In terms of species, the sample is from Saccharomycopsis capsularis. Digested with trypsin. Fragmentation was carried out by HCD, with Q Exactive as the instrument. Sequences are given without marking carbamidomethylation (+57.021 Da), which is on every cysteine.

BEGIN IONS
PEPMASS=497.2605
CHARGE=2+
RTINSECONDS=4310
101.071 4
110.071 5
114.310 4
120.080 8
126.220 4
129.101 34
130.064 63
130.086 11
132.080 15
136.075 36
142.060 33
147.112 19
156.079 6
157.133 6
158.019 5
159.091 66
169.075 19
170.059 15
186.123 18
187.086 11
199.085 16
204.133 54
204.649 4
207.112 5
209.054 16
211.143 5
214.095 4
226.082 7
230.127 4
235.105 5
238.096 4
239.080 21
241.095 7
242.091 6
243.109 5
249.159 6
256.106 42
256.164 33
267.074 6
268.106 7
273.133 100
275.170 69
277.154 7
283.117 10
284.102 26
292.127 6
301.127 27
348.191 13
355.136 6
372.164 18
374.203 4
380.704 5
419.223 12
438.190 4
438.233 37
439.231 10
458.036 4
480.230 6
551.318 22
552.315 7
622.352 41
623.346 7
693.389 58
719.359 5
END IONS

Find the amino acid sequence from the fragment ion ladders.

Precursor at m/z 497.2605 and 2+, hence neutral mass 992.506 Da.

We read the y series from the C-terminus, starting from water plus a proton (19.018):
y1 147.112: +128.094 = K
y2 204.133: +57.021 = G
y3 275.170: +71.037 = A
y4 438.233: +163.063 = Y
y5 551.318: +113.085 = L/I
y6 622.352: +71.034 = A
y7 693.389: +71.037 = A
Mass difference, last y ion to MH+: 300.12 = maybe H + Y, or N + W; order not shown

In the b series, reading runs from the N-terminus and begins at a proton (1.007):
b2 301.127: +300.120 = maybe H + Y, or N + W; order not shown
b3 372.164: +71.037 = A

Combined: [300.120]AALYAGK. These steps give only the mass of each gap. L stands for leucine or isoleucine, which have the same mass.

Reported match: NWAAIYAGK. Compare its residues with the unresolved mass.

- NW: calculated 300.122, observed 300.120
Whole peptide: calculated 992.508 Da, measured 992.506.

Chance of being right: 0.99
Fragment matches: 273.133 a2, 275.170 y3, 159.091 Imm-W, 693.389 y7, 204.133 y2, 622.352 y6, 438.233 y4, 136.075 Imm-Y, 129.101 y1-H2O, 256.164 int(AAI), 301.127 b2, 284.102 b2-NH3, 551.318 y5, 147.112 y1, 186.123 y2-H2O, 372.164 b3, 348.191 int(AIY), 130.086 y1-NH3, 283.117 b2-H2O, 277.154 int(IY), 249.159 int(IY-CO), 355.136 b3-NH3, 292.127 int(YAG), 207.112 int(YA-CO), 235.105 int(YA)